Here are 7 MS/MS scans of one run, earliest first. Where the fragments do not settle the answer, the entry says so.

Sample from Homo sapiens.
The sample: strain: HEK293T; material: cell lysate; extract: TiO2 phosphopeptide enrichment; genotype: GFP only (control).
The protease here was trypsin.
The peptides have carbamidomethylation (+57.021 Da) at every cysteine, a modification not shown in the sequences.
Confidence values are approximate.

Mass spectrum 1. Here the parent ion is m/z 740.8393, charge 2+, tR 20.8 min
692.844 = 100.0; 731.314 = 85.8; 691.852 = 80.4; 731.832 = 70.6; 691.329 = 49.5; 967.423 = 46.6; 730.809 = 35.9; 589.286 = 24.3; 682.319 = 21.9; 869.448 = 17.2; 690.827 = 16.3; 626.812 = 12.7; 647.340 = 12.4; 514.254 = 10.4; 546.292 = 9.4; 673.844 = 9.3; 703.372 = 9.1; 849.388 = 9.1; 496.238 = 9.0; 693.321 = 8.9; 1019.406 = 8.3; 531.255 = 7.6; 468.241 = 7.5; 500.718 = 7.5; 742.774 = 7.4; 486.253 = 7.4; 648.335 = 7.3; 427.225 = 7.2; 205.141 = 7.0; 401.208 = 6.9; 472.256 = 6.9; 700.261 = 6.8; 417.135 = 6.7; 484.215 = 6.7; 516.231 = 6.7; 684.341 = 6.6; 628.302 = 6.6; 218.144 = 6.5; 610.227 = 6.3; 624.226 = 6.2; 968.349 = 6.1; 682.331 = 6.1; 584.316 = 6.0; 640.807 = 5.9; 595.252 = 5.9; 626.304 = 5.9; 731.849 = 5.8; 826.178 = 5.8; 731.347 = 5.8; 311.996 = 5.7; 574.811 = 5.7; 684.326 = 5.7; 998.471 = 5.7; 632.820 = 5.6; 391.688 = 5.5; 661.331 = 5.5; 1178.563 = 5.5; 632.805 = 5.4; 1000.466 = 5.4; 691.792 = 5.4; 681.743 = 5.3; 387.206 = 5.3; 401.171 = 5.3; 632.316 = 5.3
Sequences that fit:
1) ESSPIPS(+79.97)PTSDRK (0.70)
2) ESSPIPSPTS(+79.97)DRK (0.15)
From protein: Spectrin beta chain, non-erythrocytic 1 (SPTBN1, Q01082); Neutral mass: 1479.664 Da
Labelled peaks, taking the likeliest candidate:
692.844 = 100.0 <unknown>; 731.314 = 85.8 <unknown>; 691.852 = 80.4 <parent-H3PO4++>; 731.832 = 70.6 <parent-H2O++>; 691.329 = 49.5 <unknown>; 967.423 = 46.6 <y8>; 730.809 = 35.9 <unknown>; 589.286 = 24.3 <y10++>; 682.319 = 21.9 <unknown>; 869.448 = 17.2 <y8-H3PO4>; 690.827 = 16.3 <unknown>; 626.812 = 12.7 <unknown>; 647.340 = 12.4 <unknown>; 514.254 = 10.4 <b5>; 546.292 = 9.4 <unknown>; 673.844 = 9.3 <unknown>; 703.372 = 9.1 <y6>; 849.388 = 9.1 <unknown>; 496.238 = 9.0 <b5-H2O>; 693.321 = 8.9 <unknown>; 1019.406 = 8.3 <unknown>; 531.255 = 7.6 <unknown>; 468.241 = 7.5 <unknown>; 500.718 = 7.5 <unknown>; 742.774 = 7.4 <unknown>; 486.253 = 7.4 <unknown>; 648.335 = 7.3 <unknown>; 427.225 = 7.2 <unknown>; 205.141 = 7.0 <unknown>; 401.208 = 6.9 <y3-NH3>; 472.256 = 6.9 <unknown>; 700.261 = 6.8 <unknown>; 417.135 = 6.7 <unknown>; 484.215 = 6.7 <y8++>; 516.231 = 6.7 <unknown>; 684.341 = 6.6 <unknown>; 628.302 = 6.6 <unknown>; 218.144 = 6.5 <unknown>; 610.227 = 6.3 <unknown>; 624.226 = 6.2 <unknown>; 968.349 = 6.1 <unknown>; 682.331 = 6.1 <unknown>; 584.316 = 6.0 <unknown>; 640.807 = 5.9 <unknown>; 595.252 = 5.9 <unknown>; 626.304 = 5.9 <unknown>; 731.849 = 5.8 <unknown>; 826.178 = 5.8 <unknown>; 731.347 = 5.8 <unknown>; 311.996 = 5.7 <unknown>; 574.811 = 5.7 <unknown>; 684.326 = 5.7 <unknown>; 998.471 = 5.7 <unknown>; 632.820 = 5.6 <unknown>; 391.688 = 5.5 <unknown>; 661.331 = 5.5 <unknown>; 1178.563 = 5.5 <unknown>; 632.805 = 5.4 <y11++>; 1000.466 = 5.4 <unknown>; 691.792 = 5.4 <unknown>; 681.743 = 5.3 <unknown>; 387.206 = 5.3 <unknown>; 401.171 = 5.3 <b4>; 632.316 = 5.3 <unknown>

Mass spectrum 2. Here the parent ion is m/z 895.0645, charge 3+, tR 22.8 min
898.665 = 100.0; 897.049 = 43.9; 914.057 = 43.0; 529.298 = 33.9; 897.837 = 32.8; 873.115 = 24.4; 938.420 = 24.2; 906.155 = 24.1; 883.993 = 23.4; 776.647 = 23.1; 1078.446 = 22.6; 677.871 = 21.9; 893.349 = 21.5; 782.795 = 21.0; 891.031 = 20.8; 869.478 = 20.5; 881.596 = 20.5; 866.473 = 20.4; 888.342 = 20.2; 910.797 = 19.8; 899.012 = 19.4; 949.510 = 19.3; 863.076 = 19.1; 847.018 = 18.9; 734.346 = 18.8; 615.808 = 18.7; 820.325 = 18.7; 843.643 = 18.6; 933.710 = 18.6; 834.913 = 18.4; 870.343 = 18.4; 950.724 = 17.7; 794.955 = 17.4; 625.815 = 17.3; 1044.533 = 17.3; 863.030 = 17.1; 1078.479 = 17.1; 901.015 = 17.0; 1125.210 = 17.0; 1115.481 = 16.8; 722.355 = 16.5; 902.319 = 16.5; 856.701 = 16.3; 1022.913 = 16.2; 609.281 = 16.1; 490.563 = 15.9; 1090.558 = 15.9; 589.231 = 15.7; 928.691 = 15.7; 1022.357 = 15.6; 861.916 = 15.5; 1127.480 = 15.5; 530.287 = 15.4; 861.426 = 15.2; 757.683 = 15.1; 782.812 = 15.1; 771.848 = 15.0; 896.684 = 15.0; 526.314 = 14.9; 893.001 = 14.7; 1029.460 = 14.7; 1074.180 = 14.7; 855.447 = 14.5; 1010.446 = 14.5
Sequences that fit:
1) KTGS(+79.97)PGGPGVSGGS(+79.97)PAGGAGGGSSGLPPSTK (0.25)
2) KTGSPGGPGVS(+79.97)GGS(+79.97)PAGGAGGGSSGLPPSTK (0.10)
Neutral mass: 2682.172 Da
Labelled peaks, taking the likeliest candidate:
898.665 = 100.0 <unknown>; 897.049 = 43.9 <unknown>; 914.057 = 43.0 <unknown>; 529.298 = 33.9 <y5>; 897.837 = 32.8 <unknown>; 873.115 = 24.4 <unknown>; 938.420 = 24.2 <unknown>; 906.155 = 24.1 <unknown>; 883.993 = 23.4 <unknown>; 776.647 = 23.1 <unknown>; 1078.446 = 22.6 <unknown>; 677.871 = 21.9 <unknown>; 893.349 = 21.5 <unknown>; 782.795 = 21.0 <unknown>; 891.031 = 20.8 <unknown>; 869.478 = 20.5 <unknown>; 881.596 = 20.5 <unknown>; 866.473 = 20.4 <unknown>; 888.342 = 20.2 <unknown>; 910.797 = 19.8 <unknown>; 899.012 = 19.4 <unknown>; 949.510 = 19.3 <unknown>; 863.076 = 19.1 <unknown>; 847.018 = 18.9 <unknown>; 734.346 = 18.8 <unknown>; 615.808 = 18.7 <unknown>; 820.325 = 18.7 <b19++>; 843.643 = 18.6 <unknown>; 933.710 = 18.6 <unknown>; 834.913 = 18.4 <unknown>; 870.343 = 18.4 <unknown>; 950.724 = 17.7 <unknown>; 794.955 = 17.4 <unknown>; 625.815 = 17.3 <unknown>; 1044.533 = 17.3 <y12>; 863.030 = 17.1 <unknown>; 1078.479 = 17.1 <unknown>; 901.015 = 17.0 <unknown>; 1125.210 = 17.0 <unknown>; 1115.481 = 16.8 <unknown>; 722.355 = 16.5 <unknown>; 902.319 = 16.5 <unknown>; 856.701 = 16.3 <unknown>; 1022.913 = 16.2 <unknown>; 609.281 = 16.1 <unknown>; 490.563 = 15.9 <unknown>; 1090.558 = 15.9 <unknown>; 589.231 = 15.7 <unknown>; 928.691 = 15.7 <unknown>; 1022.357 = 15.6 <unknown>; 861.916 = 15.5 <unknown>; 1127.480 = 15.5 <unknown>; 530.287 = 15.4 <unknown>; 861.426 = 15.2 <unknown>; 757.683 = 15.1 <unknown>; 782.812 = 15.1 <unknown>; 771.848 = 15.0 <unknown>; 896.684 = 15.0 <unknown>; 526.314 = 14.9 <unknown>; 893.001 = 14.7 <unknown>; 1029.460 = 14.7 <y25-H2O++>; 1074.180 = 14.7 <unknown>; 855.447 = 14.5 <y9-H2O>; 1010.446 = 14.5 <unknown>

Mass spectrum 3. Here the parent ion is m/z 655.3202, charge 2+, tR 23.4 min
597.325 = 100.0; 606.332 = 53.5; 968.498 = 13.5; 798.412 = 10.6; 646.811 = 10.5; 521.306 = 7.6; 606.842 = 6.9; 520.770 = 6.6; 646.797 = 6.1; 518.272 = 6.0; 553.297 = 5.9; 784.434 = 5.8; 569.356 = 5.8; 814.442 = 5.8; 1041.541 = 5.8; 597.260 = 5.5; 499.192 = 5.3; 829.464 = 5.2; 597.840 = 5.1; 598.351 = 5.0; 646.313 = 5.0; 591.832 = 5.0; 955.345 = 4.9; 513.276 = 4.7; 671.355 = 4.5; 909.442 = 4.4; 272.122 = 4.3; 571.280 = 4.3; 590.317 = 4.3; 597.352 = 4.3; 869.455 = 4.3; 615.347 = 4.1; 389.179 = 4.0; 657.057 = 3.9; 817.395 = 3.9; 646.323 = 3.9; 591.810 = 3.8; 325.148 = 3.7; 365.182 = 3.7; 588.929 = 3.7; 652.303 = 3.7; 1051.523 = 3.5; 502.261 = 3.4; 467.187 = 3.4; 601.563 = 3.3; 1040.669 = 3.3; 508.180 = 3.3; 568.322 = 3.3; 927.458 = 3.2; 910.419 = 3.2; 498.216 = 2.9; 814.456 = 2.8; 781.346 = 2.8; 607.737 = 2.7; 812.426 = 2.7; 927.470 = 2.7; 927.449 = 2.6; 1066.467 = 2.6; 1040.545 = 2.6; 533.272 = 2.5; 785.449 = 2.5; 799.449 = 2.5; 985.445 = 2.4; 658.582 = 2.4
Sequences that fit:
1) APRPFGSVSS(+79.97)PK (0.70)
2) APRPFGSVS(+79.97)SPK (0.25)
From protein: PDZ and LIM domain protein 5 (PDLIM5, Q96HC4); Neutral mass: 1308.626 Da
Labelled peaks, taking the likeliest candidate:
597.325 = 100.0 <unknown>; 606.332 = 53.5 <parent-H3PO4++>; 968.498 = 13.5 <b10-H3PO4>; 798.412 = 10.6 <unknown>; 646.811 = 10.5 <parent-NH3++>; 521.306 = 7.6 <unknown>; 606.842 = 6.9 <unknown>; 520.770 = 6.6 <unknown>; 646.797 = 6.1 <unknown>; 518.272 = 6.0 <unknown>; 553.297 = 5.9 <unknown>; 784.434 = 5.8 <unknown>; 569.356 = 5.8 <unknown>; 814.442 = 5.8 <unknown>; 1041.541 = 5.8 <unknown>; 597.260 = 5.5 <y5>; 499.192 = 5.3 <unknown>; 829.464 = 5.2 <unknown>; 597.840 = 5.1 <unknown>; 598.351 = 5.0 <unknown>; 646.313 = 5.0 <parent-H2O++>; 591.832 = 5.0 <unknown>; 955.345 = 4.9 <unknown>; 513.276 = 4.7 <unknown>; 671.355 = 4.5 <unknown>; 909.442 = 4.4 <unknown>; 272.122 = 4.3 <unknown>; 571.280 = 4.3 <y10++>; 590.317 = 4.3 <unknown>; 597.352 = 4.3 <unknown>; 869.455 = 4.3 <unknown>; 615.347 = 4.1 <unknown>; 389.179 = 4.0 <internal PFGS>; 657.057 = 3.9 <unknown>; 817.395 = 3.9 <unknown>; 646.323 = 3.9 <unknown>; 591.810 = 3.8 <unknown>; 325.148 = 3.7 <unknown>; 365.182 = 3.7 <unknown>; 588.929 = 3.7 <unknown>; 652.303 = 3.7 <unknown>; 1051.523 = 3.5 <unknown>; 502.261 = 3.4 <unknown>; 467.187 = 3.4 <unknown>; 601.563 = 3.3 <unknown>; 1040.669 = 3.3 <unknown>; 508.180 = 3.3 <unknown>; 568.322 = 3.3 <unknown>; 927.458 = 3.2 <unknown>; 910.419 = 3.2 <unknown>; 498.216 = 2.9 <unknown>; 814.456 = 2.8 <unknown>; 781.346 = 2.8 <unknown>; 607.737 = 2.7 <unknown>; 812.426 = 2.7 <b8>; 927.470 = 2.7 <unknown>; 927.449 = 2.6 <unknown>; 1066.467 = 2.6 <b10>; 1040.545 = 2.6 <unknown>; 533.272 = 2.5 <b11-H3PO4++>; 785.449 = 2.5 <unknown>; 799.449 = 2.5 <unknown>; 985.445 = 2.4 <y9>; 658.582 = 2.4 <unknown>

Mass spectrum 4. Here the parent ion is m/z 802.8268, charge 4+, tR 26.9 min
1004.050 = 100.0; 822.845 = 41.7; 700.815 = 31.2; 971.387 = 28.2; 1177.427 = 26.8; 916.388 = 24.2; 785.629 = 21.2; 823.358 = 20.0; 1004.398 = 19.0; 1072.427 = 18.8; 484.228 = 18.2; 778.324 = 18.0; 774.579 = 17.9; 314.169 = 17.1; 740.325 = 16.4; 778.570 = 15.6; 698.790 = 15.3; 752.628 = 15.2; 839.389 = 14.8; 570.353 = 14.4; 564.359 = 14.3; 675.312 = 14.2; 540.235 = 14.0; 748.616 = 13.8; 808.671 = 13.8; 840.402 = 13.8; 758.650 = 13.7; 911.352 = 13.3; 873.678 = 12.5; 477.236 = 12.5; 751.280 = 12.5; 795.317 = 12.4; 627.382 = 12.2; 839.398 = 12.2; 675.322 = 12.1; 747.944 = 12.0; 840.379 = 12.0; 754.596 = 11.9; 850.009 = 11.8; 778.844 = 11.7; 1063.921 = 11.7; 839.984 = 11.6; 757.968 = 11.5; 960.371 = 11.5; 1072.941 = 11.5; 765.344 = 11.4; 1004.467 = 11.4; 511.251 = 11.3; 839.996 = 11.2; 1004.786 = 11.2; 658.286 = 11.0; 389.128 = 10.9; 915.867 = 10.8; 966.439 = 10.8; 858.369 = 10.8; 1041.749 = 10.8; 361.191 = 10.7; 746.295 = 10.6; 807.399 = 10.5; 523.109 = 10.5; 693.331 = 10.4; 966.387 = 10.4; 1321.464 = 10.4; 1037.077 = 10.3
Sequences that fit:
1) VVDYSQFQES(+79.97)DDADEDY(+79.97)GRDSGPPTKK (0.90)
2) VVDYSQFQES(+79.97)DDADEDYGRDS(+79.97)GPPTKK (0.05)
Elemental formula: C129H192N34O58P2; Calculated mass: 3207.2595 Da; From protein: Nuclear ubiquitous casein and cyclin-dependent kinase substrate 1 (NUCKS1, Q9H1E3); Neutral mass: 3207.278 Da
Labelled peaks, taking the likeliest candidate:
1004.050 = 100.0 <y25+++>; 822.845 = 41.7 <y14++>; 700.815 = 31.2 <y12++>; 971.387 = 28.2 <unknown>; 1177.427 = 26.8 <unknown>; 916.388 = 24.2 <unknown>; 785.629 = 21.2 <unknown>; 823.358 = 20.0 <unknown>; 1004.398 = 19.0 <unknown>; 1072.427 = 18.8 <y19-H3PO4++>; 484.228 = 18.2 <unknown>; 778.324 = 18.0 <parent-H3PO4++++>; 774.579 = 17.9 <unknown>; 314.169 = 17.1 <b3>; 740.325 = 16.4 <unknown>; 778.570 = 15.6 <parent-H3PO4++++ isotope>; 698.790 = 15.3 <unknown>; 752.628 = 15.2 <unknown>; 839.389 = 14.8 <b7>; 570.353 = 14.4 <y5>; 564.359 = 14.3 <unknown>; 675.312 = 14.2 <b6-NH3>; 540.235 = 14.0 <unknown>; 748.616 = 13.8 <unknown>; 808.671 = 13.8 <unknown>; 840.402 = 13.8 <unknown>; 758.650 = 13.7 <unknown>; 911.352 = 13.3 <y23+++>; 873.678 = 12.5 <unknown>; 477.236 = 12.5 <b4>; 751.280 = 12.5 <unknown>; 795.317 = 12.4 <unknown>; 627.382 = 12.2 <y6>; 839.398 = 12.2 <unknown>; 675.322 = 12.1 <unknown>; 747.944 = 12.0 <y19+++>; 840.379 = 12.0 <unknown>; 754.596 = 11.9 <unknown>; 850.009 = 11.8 <unknown>; 778.844 = 11.7 <unknown>; 1063.921 = 11.7 <unknown>; 839.984 = 11.6 <unknown>; 757.968 = 11.5 <unknown>; 960.371 = 11.5 <unknown>; 1072.941 = 11.5 <unknown>; 765.344 = 11.4 <y13++>; 1004.467 = 11.4 <unknown>; 511.251 = 11.3 <unknown>; 839.996 = 11.2 <unknown>; 1004.786 = 11.2 <unknown>; 658.286 = 11.0 <unknown>; 389.128 = 10.9 <unknown>; 915.867 = 10.8 <y16++>; 966.439 = 10.8 <unknown>; 858.369 = 10.8 <y15++>; 1041.749 = 10.8 <unknown>; 361.191 = 10.7 <unknown>; 746.295 = 10.6 <unknown>; 807.399 = 10.5 <unknown>; 523.109 = 10.5 <unknown>; 693.331 = 10.4 <unknown>; 966.387 = 10.4 <unknown>; 1321.464 = 10.4 <unknown>; 1037.077 = 10.3 <y26+++>

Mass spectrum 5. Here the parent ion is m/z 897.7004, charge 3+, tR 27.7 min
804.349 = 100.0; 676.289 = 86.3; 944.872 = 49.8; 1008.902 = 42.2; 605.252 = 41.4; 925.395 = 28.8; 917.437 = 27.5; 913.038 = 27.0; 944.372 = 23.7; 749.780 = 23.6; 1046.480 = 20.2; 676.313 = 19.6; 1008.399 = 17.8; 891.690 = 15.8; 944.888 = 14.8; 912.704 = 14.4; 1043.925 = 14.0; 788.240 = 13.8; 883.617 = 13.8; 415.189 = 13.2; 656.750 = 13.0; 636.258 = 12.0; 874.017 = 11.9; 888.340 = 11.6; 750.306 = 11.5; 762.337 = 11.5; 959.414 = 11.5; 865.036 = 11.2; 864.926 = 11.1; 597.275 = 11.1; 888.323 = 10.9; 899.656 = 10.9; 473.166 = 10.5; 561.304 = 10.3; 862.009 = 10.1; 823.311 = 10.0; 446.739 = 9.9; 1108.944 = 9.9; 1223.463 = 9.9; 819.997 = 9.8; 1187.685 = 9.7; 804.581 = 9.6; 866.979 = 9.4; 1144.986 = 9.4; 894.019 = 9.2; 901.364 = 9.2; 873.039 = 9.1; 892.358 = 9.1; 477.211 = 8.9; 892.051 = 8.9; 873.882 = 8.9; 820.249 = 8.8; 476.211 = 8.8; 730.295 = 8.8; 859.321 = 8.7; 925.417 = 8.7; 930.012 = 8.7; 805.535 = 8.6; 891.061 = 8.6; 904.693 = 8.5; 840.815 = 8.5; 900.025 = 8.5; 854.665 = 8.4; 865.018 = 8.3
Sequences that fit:
1) GAASQARGS(+79.97)DSEDGEFEIQAEDDAR (0.35)
2) GAAS(+79.97)QARGSDSEDGEFEIQAEDDAR (0.30)
3) GAASQARGSDS(+79.97)EDGEFEIQAEDDAR (0.25)
From protein: ATP-dependent RNA helicase DDX54 (DDX54, Q8TDD1); Neutral mass: 2690.079 Da
Labelled peaks, taking the likeliest candidate:
804.349 = 100.0 <y7>; 676.289 = 86.3 <y6>; 944.872 = 49.8 <b18++ isotope>; 1008.902 = 42.2 <b19++ isotope>; 605.252 = 41.4 <y5>; 925.395 = 28.8 <unknown>; 917.437 = 27.5 <y8>; 913.038 = 27.0 <unknown>; 944.372 = 23.7 <b18++>; 749.780 = 23.6 <b15++>; 1046.480 = 20.2 <y9>; 676.313 = 19.6 <unknown>; 1008.399 = 17.8 <b19++>; 891.690 = 15.8 <parent-H2O+++>; 944.888 = 14.8 <unknown>; 912.704 = 14.4 <unknown>; 1043.925 = 14.0 <b20++>; 788.240 = 13.8 <unknown>; 883.617 = 13.8 <unknown>; 415.189 = 13.2 <b5>; 656.750 = 13.0 <b13++>; 636.258 = 12.0 <b14-H3PO4++>; 874.017 = 11.9 <unknown>; 888.340 = 11.6 <unknown>; 750.306 = 11.5 <unknown>; 762.337 = 11.5 <unknown>; 959.414 = 11.5 <b19-H3PO4++>; 865.036 = 11.2 <parent-H3PO4+++>; 864.926 = 11.1 <unknown>; 597.275 = 11.1 <y10++>; 888.323 = 10.9 <unknown>; 899.656 = 10.9 <unknown>; 473.166 = 10.5 <unknown>; 561.304 = 10.3 <unknown>; 862.009 = 10.1 <unknown>; 823.311 = 10.0 <b16++>; 446.739 = 9.9 <unknown>; 1108.944 = 9.9 <unknown>; 1223.463 = 9.9 <b23++>; 819.997 = 9.8 <unknown>; 1187.685 = 9.7 <unknown>; 804.581 = 9.6 <unknown>; 866.979 = 9.4 <unknown>; 1144.986 = 9.4 <unknown>; 894.019 = 9.2 <unknown>; 901.364 = 9.2 <unknown>; 873.039 = 9.1 <unknown>; 892.358 = 9.1 <unknown>; 477.211 = 8.9 <unknown>; 892.051 = 8.9 <unknown>; 873.882 = 8.9 <unknown>; 820.249 = 8.8 <unknown>; 476.211 = 8.8 <y4>; 730.295 = 8.8 <unknown>; 859.321 = 8.7 <unknown>; 925.417 = 8.7 <unknown>; 930.012 = 8.7 <unknown>; 805.535 = 8.6 <unknown>; 891.061 = 8.6 <unknown>; 904.693 = 8.5 <unknown>; 840.815 = 8.5 <unknown>; 900.025 = 8.5 <unknown>; 854.665 = 8.4 <unknown>; 865.018 = 8.3 <unknown>

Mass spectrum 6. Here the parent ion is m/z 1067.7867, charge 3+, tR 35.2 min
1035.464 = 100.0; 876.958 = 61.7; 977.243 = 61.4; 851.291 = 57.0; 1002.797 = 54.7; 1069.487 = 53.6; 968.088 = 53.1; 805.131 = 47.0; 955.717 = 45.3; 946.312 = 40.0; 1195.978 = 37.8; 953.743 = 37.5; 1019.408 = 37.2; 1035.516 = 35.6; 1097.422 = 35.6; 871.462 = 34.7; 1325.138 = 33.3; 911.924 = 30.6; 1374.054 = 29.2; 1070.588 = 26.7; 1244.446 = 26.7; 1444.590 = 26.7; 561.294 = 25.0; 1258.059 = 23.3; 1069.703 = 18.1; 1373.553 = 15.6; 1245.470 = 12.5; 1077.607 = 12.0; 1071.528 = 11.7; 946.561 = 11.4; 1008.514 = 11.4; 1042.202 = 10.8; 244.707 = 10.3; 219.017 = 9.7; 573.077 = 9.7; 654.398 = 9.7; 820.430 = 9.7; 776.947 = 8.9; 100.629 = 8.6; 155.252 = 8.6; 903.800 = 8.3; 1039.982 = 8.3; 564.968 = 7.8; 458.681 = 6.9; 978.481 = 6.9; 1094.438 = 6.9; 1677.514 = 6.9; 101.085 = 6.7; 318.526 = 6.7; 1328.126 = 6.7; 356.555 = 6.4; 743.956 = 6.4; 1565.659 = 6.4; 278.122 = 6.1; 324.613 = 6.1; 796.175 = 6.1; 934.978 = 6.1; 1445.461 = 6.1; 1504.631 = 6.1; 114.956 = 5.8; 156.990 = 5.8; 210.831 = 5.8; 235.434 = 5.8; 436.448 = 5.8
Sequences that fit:
1) ALEAASLSQHPPSLCIS(+79.97)DS(+79.97)EEEEEERK (0.50)
2) ALEAASLSQHPPS(+79.97)LCIS(+79.97)DSEEEEEERK (0.25)
3) ALEAASLSQHPPS(+79.97)LCISDS(+79.97)EEEEEERK (0.15)
From protein: Ribosomal RNA-processing protein 8 (RRP8, O43159); Neutral mass: 3200.338 Da
Labelled peaks, taking the likeliest candidate:
1035.464 = 100.0 <unknown>; 876.958 = 61.7 <unknown>; 977.243 = 61.4 <unknown>; 851.291 = 57.0 <unknown>; 1002.797 = 54.7 <unknown>; 1069.487 = 53.6 <unknown>; 968.088 = 53.1 <unknown>; 805.131 = 47.0 <unknown>; 955.717 = 45.3 <unknown>; 946.312 = 40.0 <unknown>; 1195.978 = 37.8 <unknown>; 953.743 = 37.5 <unknown>; 1019.408 = 37.2 <unknown>; 1035.516 = 35.6 <unknown>; 1097.422 = 35.6 <y17++>; 871.462 = 34.7 <b9>; 1325.138 = 33.3 <unknown>; 911.924 = 30.6 <unknown>; 1374.054 = 29.2 <y22++ isotope>; 1070.588 = 26.7 <unknown>; 1244.446 = 26.7 <unknown>; 1444.590 = 26.7 <y24++>; 561.294 = 25.0 <y4>; 1258.059 = 23.3 <unknown>; 1069.703 = 18.1 <unknown>; 1373.553 = 15.6 <y22++>; 1245.470 = 12.5 <unknown>; 1077.607 = 12.0 <unknown>; 1071.528 = 11.7 <unknown>; 946.561 = 11.4 <unknown>; 1008.514 = 11.4 <b10>; 1042.202 = 10.8 <unknown>; 244.707 = 10.3 <unknown>; 219.017 = 9.7 <unknown>; 573.077 = 9.7 <unknown>; 654.398 = 9.7 <unknown>; 820.430 = 9.7 <unknown>; 776.947 = 8.9 <unknown>; 100.629 = 8.6 <unknown>; 155.252 = 8.6 <unknown>; 903.800 = 8.3 <unknown>; 1039.982 = 8.3 <unknown>; 564.968 = 7.8 <unknown>; 458.681 = 6.9 <unknown>; 978.481 = 6.9 <unknown>; 1094.438 = 6.9 <unknown>; 1677.514 = 6.9 <unknown>; 101.085 = 6.7 <unknown>; 318.526 = 6.7 <unknown>; 1328.126 = 6.7 <unknown>; 356.555 = 6.4 <unknown>; 743.956 = 6.4 <unknown>; 1565.659 = 6.4 <y26++>; 278.122 = 6.1 <unknown>; 324.613 = 6.1 <unknown>; 796.175 = 6.1 <unknown>; 934.978 = 6.1 <unknown>; 1445.461 = 6.1 <unknown>; 1504.631 = 6.1 <unknown>; 114.956 = 5.8 <unknown>; 156.990 = 5.8 <unknown>; 210.831 = 5.8 <unknown>; 235.434 = 5.8 <unknown>; 436.448 = 5.8 <unknown>

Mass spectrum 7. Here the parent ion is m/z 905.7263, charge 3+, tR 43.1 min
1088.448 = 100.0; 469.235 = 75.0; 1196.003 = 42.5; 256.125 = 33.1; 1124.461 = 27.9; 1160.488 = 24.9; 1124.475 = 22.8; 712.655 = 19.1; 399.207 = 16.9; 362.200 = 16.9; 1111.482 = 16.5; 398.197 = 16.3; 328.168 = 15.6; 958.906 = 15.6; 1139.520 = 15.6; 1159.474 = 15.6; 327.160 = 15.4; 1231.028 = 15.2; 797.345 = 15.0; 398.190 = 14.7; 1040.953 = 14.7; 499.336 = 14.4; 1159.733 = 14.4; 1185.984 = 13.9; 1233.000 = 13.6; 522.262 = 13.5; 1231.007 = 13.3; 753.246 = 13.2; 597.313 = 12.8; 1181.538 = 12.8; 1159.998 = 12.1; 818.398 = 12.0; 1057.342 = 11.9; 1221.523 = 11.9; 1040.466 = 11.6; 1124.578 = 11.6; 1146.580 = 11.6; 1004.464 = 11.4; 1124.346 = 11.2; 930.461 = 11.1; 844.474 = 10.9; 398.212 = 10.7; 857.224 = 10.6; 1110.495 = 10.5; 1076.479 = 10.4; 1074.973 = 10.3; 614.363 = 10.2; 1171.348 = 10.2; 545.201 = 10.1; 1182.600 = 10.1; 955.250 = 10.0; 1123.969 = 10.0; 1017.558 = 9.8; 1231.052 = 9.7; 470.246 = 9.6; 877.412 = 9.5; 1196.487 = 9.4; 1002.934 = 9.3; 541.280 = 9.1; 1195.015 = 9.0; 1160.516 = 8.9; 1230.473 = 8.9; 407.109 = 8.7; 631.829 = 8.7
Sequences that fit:
1) (+42.01)-AAAAAAAGDSDSWDADAFS(+79.97)VEDPVRK (0.65)
2) (+42.01)-AAAAAAAGDSDS(+79.97)WDADAFSVEDPVRK (0.20)
3) (+42.01)-AAAAAAAGDS(+79.97)DSWDADAFSVEDPVRK (0.05)
From protein: Eukaryotic translation initiation factor 3 subunit J (EIF3J, O75822); Neutral mass: 2714.157 Da
Labelled peaks, taking the likeliest candidate:
1088.448 = 100.0 <y19++>; 469.235 = 75.0 <b6>; 1196.003 = 42.5 <unknown>; 256.125 = 33.1 <b3>; 1124.461 = 27.9 <unknown>; 1160.488 = 24.9 <unknown>; 1124.475 = 22.8 <y20++ isotope>; 712.655 = 19.1 <unknown>; 399.207 = 16.9 <unknown>; 362.200 = 16.9 <unknown>; 1111.482 = 16.5 <unknown>; 398.197 = 16.3 <b5>; 328.168 = 15.6 <unknown>; 958.906 = 15.6 <y16++>; 1139.520 = 15.6 <y9-NH3>; 1159.474 = 15.6 <y21++>; 327.160 = 15.4 <unknown>; 1231.028 = 15.2 <unknown>; 797.345 = 15.0 <unknown>; 398.190 = 14.7 <unknown>; 1040.953 = 14.7 <unknown>; 499.336 = 14.4 <y4>; 1159.733 = 14.4 <unknown>; 1185.984 = 13.9 <y22-H2O++>; 1233.000 = 13.6 <unknown>; 522.262 = 13.5 <b7-H2O>; 1231.007 = 13.3 <unknown>; 753.246 = 13.2 <unknown>; 597.313 = 12.8 <unknown>; 1181.538 = 12.8 <y23-H3PO4++>; 1159.998 = 12.1 <unknown>; 818.398 = 12.0 <unknown>; 1057.342 = 11.9 <unknown>; 1221.523 = 11.9 <y23-H2O++>; 1040.466 = 11.6 <unknown>; 1124.578 = 11.6 <unknown>; 1146.580 = 11.6 <unknown>; 1004.464 = 11.4 <unknown>; 1124.346 = 11.2 <unknown>; 930.461 = 11.1 <unknown>; 844.474 = 10.9 <unknown>; 398.212 = 10.7 <unknown>; 857.224 = 10.6 <unknown>; 1110.495 = 10.5 <y21-H3PO4++>; 1076.479 = 10.4 <unknown>; 1074.973 = 10.3 <y20-H3PO4++>; 614.363 = 10.2 <y5>; 1171.348 = 10.2 <unknown>; 545.201 = 10.1 <unknown>; 1182.600 = 10.1 <unknown>; 955.250 = 10.0 <unknown>; 1123.969 = 10.0 <y20++>; 1017.558 = 9.8 <unknown>; 1231.052 = 9.7 <unknown>; 470.246 = 9.6 <unknown>; 877.412 = 9.5 <unknown>; 1196.487 = 9.4 <unknown>; 1002.934 = 9.3 <unknown>; 541.280 = 9.1 <unknown>; 1195.015 = 9.0 <y22++>; 1160.516 = 8.9 <unknown>; 1230.473 = 8.9 <unknown>; 407.109 = 8.7 <unknown>; 631.829 = 8.7 <unknown>